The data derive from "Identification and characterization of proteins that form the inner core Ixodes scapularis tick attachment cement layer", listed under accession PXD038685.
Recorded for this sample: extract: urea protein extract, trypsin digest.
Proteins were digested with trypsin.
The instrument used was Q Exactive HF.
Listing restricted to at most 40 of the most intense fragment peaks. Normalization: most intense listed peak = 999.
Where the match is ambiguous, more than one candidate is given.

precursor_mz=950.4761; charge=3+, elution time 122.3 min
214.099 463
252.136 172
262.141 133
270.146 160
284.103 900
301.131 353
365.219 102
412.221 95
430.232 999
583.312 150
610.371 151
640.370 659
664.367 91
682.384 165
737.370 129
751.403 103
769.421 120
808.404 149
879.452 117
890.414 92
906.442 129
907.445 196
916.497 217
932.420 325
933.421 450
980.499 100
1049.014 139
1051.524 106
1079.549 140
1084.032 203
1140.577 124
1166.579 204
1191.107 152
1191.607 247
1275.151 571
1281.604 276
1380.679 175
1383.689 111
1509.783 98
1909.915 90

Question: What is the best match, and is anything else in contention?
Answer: WNPATLAEVTEEKVDSYFEPLPADK
Confidence: 99%

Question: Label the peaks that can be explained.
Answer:
252.136	int(PAT-H2O)
262.141	y2
270.146	int(PAT)
284.103	b2-NH3
301.131	b2
412.221	y4-H2O
430.232	y4
583.312	int(PATLAE)
640.370	y6
737.370	b7-NH3
751.403	y7-H2O
769.421	y7
1079.549	y9
1084.032	y19^2
1140.577	y20^2
1166.579	y10
1191.107	y21^2
1191.607	y21^2 iso1
1275.151	y23^2
1281.604	y11
1380.679	y12

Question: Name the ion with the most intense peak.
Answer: m/z 430.232 represents y4, namely the last 4 residues (PADK), charge 1+.

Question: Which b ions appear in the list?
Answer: b2.